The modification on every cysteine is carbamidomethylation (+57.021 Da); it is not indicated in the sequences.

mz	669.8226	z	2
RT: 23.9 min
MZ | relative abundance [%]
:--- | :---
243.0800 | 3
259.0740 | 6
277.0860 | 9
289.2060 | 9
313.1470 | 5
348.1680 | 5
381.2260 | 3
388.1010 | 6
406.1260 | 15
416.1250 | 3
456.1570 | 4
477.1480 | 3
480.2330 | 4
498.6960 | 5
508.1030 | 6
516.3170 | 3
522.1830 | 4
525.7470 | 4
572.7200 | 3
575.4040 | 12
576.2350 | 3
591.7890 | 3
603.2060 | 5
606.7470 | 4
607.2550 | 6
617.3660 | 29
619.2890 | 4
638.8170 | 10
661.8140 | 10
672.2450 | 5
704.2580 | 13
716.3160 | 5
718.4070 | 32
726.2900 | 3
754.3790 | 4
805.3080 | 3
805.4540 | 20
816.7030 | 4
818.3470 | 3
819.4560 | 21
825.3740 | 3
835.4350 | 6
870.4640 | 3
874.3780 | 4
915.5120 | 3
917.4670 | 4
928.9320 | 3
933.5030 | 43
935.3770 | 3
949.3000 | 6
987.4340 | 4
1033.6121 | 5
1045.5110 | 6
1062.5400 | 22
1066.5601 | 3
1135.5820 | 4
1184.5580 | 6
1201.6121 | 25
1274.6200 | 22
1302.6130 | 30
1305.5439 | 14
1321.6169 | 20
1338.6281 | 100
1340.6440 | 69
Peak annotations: 259.0740 = b2-H2O; 277.0860 = b2; 406.1260 = b3; 516.3170 = y4; 603.2060 = b5-H2O; 617.3660 = y5; 704.2580 = b6-H2O; 718.4070 = y6; 805.3080 = b7-H2O; 819.4560 = y7; 933.5030 = y8; 987.4340 = b9-CH4SO; 1045.5110 = y9-NH3; 1062.5400 = y9; 1338.6281 = precursor
Plausible peptides:
1) M(ox)EENTTTLDIR - highly likely
Modifications: oxidation on M1
Formula: C53H91N15O23S
Calculated monoisotopic mass: 1337.6133 Da
Backbone bonds with an ion: 6 of 10
Measured neutral mass: 1337.631 Da
Residues the ladder does not order: M1-E2, L8-R11

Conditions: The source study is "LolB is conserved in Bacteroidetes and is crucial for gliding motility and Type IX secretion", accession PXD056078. Organism: Flavobacterium johnsoniae. Peptides were produced with trypsin as the protease. Measured on timsTOF Pro.